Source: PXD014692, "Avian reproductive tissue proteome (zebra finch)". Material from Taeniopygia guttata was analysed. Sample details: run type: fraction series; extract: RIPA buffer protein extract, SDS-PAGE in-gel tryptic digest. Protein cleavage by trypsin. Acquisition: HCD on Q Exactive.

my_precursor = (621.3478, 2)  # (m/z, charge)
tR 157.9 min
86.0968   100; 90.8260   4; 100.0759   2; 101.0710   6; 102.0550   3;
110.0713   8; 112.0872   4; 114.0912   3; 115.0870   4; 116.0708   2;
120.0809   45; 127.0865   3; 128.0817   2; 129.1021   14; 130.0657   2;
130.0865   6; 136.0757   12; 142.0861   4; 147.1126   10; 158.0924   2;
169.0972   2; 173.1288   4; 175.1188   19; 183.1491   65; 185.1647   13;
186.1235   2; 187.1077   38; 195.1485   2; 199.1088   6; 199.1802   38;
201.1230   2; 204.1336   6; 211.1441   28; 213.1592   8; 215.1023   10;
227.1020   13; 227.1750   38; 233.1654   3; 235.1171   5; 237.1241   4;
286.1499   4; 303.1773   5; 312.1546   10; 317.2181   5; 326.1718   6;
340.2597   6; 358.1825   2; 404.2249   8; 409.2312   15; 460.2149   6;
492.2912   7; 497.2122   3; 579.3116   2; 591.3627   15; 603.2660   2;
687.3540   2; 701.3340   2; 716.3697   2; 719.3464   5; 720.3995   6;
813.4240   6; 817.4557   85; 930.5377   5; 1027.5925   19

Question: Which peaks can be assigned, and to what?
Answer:
175.12  y1 +R
492.29  y4 +AFV
591.36  y5 +V
720.40  y6 +E
817.46  y7 +P
409.23  y7++
930.54  y8 +L
1027.59  y9 +P
215.10  b2 +DV
312.15  b3 +P
158.09  y1-NH3
404.22  y3-NH3
187.11  a2
183.15  int(PL-CO)
199.11  int(PE-CO)
211.14  int(PL)
227.10  int(PE)
326.17  int(PEV)
86.10  immonium L/I
102.06  immonium E
112.09  immonium R-NH3
120.08  immonium F

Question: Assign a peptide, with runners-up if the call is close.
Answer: DVPLPEVAFVR
Probability correct: 0.99